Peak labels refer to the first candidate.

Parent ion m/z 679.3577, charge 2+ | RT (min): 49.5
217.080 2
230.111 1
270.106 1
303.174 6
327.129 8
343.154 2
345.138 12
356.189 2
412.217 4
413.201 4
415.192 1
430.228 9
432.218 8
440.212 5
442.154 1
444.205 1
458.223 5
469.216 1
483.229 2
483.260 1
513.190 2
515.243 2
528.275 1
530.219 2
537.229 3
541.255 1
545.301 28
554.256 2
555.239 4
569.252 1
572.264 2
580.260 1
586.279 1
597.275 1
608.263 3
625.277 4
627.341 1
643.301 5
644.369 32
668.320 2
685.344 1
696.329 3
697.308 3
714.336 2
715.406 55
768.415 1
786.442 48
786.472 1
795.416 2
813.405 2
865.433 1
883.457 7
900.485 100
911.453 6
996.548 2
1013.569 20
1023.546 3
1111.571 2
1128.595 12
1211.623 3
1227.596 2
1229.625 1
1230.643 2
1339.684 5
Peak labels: internal TD at 217.080, b3 at 230.111, y3 at 303.174, b4-H2O at 327.129, b4 at 345.138, internal NAAV at 356.189, y4-NH3 at 415.192, a5 at 430.228, y4 at 432.218, b5-H2O at 440.212, internal TDIN at 444.205, b5 at 458.223, y5-NH3 at 528.275, y5 at 545.301, b6-H2O at 554.256, b6-NH3 at 555.239, b6 at 572.264, y6-NH3 at 627.341, b7 at 643.301, y6 at 644.369, b8-H2O at 696.329, b8-NH3 at 697.308, b8 at 714.336, y7 at 715.406, y8 at 786.442, b9 at 813.405, y9-NH3 at 883.457, y9 at 900.485, y10-NH3 at 996.548, y10 at 1013.569, y11-NH3 at 1111.571, y11 at 1128.595, y12-H2O at 1211.623
Assignment: GATDINAAVLEGAR
Confidence in the match: firm, 99%
PTMs: none
Precursor error: +0.8 ppm
Explained intensity: 86%
Bond coverage: 9 of 13
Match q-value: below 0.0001

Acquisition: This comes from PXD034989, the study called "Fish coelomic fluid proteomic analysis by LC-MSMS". The digesting enzyme was trypsin. What were the spectra measured on? timsTOF Pro.